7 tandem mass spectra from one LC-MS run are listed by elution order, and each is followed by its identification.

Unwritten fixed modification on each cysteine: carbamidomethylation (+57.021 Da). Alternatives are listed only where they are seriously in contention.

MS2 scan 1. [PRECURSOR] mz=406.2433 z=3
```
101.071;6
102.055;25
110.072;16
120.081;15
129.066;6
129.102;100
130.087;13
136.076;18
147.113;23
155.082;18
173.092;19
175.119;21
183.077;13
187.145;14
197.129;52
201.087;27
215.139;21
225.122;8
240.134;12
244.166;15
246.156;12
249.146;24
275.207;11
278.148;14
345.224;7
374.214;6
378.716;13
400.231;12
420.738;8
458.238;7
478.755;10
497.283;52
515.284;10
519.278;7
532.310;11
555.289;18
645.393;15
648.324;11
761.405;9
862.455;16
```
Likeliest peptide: LKITLEEKDK
Estimated confidence: 0.90
Elemental formula: C54H97N13O18
Share of listed intensity explained: 29%
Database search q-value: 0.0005
Protein match: Rootletin-like coiled-coil domain-containing protein (DPMN_119769, A0A9D4GJU7)
Neutral mass: 1215.708 Da
Assignments: 147.113 is y(1), 519.278 is y(4), 648.324 is y(5), 761.405 is y(6), 862.455 is y(7), 129.102 is y(1)-H2O, 130.087 is y(1)-NH3, 102.055 is imm E

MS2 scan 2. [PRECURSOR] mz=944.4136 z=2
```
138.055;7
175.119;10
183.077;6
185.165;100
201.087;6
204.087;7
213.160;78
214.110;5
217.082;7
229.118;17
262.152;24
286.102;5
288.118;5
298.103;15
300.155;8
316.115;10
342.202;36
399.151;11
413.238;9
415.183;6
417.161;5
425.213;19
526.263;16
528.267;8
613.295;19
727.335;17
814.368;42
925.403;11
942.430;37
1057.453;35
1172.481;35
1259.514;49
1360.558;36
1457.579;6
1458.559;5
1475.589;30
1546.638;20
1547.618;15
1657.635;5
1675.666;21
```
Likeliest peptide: IVEADTSDDQSNSTYSR
Estimated confidence: 0.99
Elemental formula: C75H118N22O35
Share of listed intensity explained: 93%
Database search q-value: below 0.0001
Neutral mass: 1886.813 Da
Assignments: 175.119 is y(1), 262.152 is y(2), 425.213 is y(3), 526.263 is y(4), 613.295 is y(5), 727.335 is y(6), 814.368 is y(7), 942.430 is y(8), 1057.453 is y(9), 1172.481 is y(10), 1259.514 is y(11), 1360.558 is y(12), 1475.589 is y(13), 1546.638 is y(14), 1675.666 is y(15), 213.160 is b(2), 342.202 is b(3), 413.238 is b(4), 528.267 is b(5), 925.403 is y(8)-NH3, 1457.579 is y(13)-H2O, 1458.559 is y(13)-NH3, 185.165 is a(2), 183.077 is internal-EA-H2O, 201.087 is internal-EA, 217.082 is internal-DT, 229.118 is internal-VE, 288.118 is internal-ADT, 298.103 is internal-EAD-H2O, 300.155 is internal-VEA, 316.115 is internal-EAD, 415.183 is internal-VEAD, 417.161 is internal-EADT

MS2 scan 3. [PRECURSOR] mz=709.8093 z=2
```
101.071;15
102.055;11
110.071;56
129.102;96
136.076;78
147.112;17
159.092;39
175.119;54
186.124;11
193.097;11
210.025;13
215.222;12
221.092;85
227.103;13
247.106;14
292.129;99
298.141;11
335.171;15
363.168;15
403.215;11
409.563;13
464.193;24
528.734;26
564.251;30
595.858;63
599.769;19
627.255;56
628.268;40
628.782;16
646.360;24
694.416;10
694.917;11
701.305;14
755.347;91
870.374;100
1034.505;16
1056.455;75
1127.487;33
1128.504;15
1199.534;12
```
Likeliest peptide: YGAAWDKYCER
Estimated confidence: 0.99
Elemental formula: C63H87N17O19S
Share of listed intensity explained: 64%
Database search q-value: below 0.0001
Protein match: Delta(14)-sterol reductase (DPMN_089177, A0A9D4QYK9)
Neutral mass: 1417.604 Da
Assignments: 175.119 is y(1), 464.193 is y(3), 627.255 is y(4), 755.347 is y(5), 870.374 is y(6), 1056.455 is y(7), 528.734 is y(7)^2, 1127.487 is y(8), 564.251 is y(8)^2, 599.769 is y(9)^2, 221.092 is b(2), 292.129 is b(3), 363.168 is b(4), 193.097 is a(2), 335.171 is a(4), 701.305 is precursor-NH3^2, 102.055 is imm E, 136.076 is imm Y, 159.092 is imm W

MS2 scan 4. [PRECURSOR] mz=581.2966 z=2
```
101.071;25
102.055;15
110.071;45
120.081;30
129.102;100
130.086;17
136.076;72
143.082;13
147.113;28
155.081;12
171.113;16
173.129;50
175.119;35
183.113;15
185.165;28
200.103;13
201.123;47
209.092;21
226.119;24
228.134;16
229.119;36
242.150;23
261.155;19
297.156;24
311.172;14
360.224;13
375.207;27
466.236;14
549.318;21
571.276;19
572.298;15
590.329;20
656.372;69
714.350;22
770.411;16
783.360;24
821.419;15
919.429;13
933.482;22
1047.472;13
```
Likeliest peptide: IDYNPAQVGGK
Estimated confidence: 0.99
Elemental formula: C51H80N14O17
Share of listed intensity explained: 47%
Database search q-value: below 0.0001
Protein match: Tyrosine-protein kinase (DPMN_115108, A0A9D4QTG2)
Neutral mass: 1160.579 Da
Assignments: 147.113 is y(1), 261.155 is y(3), 360.224 is y(4), 656.372 is y(7), 770.411 is y(8), 933.482 is y(9), 229.119 is b(2), 129.102 is y(1)-H2O, 130.086 is y(1)-NH3, 201.123 is a(2), 572.298 is precursor-H2O^2, 297.156 is internal-PAQ, 101.071 is imm Q, 136.076 is imm Y

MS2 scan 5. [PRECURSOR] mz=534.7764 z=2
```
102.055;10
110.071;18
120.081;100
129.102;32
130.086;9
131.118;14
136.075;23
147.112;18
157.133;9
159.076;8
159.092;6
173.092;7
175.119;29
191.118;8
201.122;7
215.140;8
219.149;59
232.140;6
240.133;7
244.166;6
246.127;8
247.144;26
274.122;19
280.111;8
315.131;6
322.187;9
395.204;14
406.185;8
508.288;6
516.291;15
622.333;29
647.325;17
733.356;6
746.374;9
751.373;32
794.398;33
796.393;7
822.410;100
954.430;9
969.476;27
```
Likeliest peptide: VFAENLYGR
Estimated confidence: 0.99
Elemental formula: C49H73N13O14
Share of listed intensity explained: 61%
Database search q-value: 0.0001
Protein match: Uncharacterized protein (DPMN_000991, A0A9D4MK40)
Neutral mass: 1067.538 Da
Assignments: 175.119 is y(1), 232.140 is y(2), 395.204 is y(3), 508.288 is y(4), 622.333 is y(5), 751.373 is y(6), 822.410 is y(7), 969.476 is y(8), 247.144 is b(2), 733.356 is y(6)-H2O, 219.149 is a(2), 315.131 is internal-AEN, 102.055 is imm E, 120.081 is imm F, 136.075 is imm Y

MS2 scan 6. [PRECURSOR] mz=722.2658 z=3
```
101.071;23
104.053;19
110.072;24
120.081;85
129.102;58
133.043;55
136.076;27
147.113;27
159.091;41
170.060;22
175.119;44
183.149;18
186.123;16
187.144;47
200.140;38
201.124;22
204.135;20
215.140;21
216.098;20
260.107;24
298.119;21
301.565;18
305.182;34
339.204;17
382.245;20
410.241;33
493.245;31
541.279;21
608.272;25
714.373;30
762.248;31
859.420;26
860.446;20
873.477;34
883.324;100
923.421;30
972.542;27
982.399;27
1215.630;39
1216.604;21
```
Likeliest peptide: WQDGCDFNCVCDDGMTGK
Estimated confidence: 0.90
Elemental formula: C86H125N25O33S4
Share of listed intensity explained: 49%
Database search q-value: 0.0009
Protein match: Uncharacterized protein (DPMN_171461, A0A9D4IFL1)
Neutral mass: 2163.776 Da
Assignments: 147.113 is y(1), 204.135 is y(2), 305.182 is y(3), 493.245 is y(5), 608.272 is y(6), 883.324 is y(8), 982.399 is y(9), 762.248 is b(6), 129.102 is y(1)-H2O, 186.123 is y(2)-H2O, 298.119 is b(2)-NH3, 101.071 is imm Q, 104.053 is imm M, 120.081 is imm F, 133.043 is imm C(cam), 159.091 is imm W

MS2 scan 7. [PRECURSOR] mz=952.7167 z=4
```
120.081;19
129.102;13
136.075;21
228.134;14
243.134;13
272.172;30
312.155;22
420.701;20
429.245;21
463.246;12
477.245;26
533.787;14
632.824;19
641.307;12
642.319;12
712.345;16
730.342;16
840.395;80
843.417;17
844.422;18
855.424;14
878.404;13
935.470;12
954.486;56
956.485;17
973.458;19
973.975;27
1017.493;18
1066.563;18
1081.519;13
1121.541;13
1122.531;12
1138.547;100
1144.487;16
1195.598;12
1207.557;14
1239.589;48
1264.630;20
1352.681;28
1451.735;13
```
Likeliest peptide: VGHFAEAQILESLGVDMVDESEVLTPADETNHINK
Estimated confidence: 0.90
Elemental formula: C164H259N43O59S
Share of listed intensity explained: 59%
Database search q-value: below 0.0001
Neutral mass: 3806.838 Da
Assignments: 855.424 is y(7), 1138.547 is y(10), 1239.589 is y(11), 1352.681 is y(12), 1451.735 is y(13), 641.307 is b(6), 712.345 is b(7), 840.395 is b(8), 420.701 is b(8)^2, 477.245 is b(9)^2, 1066.563 is b(10), 533.787 is b(10)^2, 1195.598 is b(11), 312.155 is b(6)-H2O^2, 935.470 is b(9)-H2O, 1264.630 is b(12)-H2O, 632.824 is b(12)-H2O^2, 129.102 is a(2), 228.134 is internal-IN, 243.134 is internal-LE, 120.081 is imm F

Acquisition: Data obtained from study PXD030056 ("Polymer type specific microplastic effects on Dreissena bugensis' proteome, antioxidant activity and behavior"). The material is from Dreissena rostriformis bugensis. The digest was prepared with trypsin. Instrument = Q Exactive HF-X.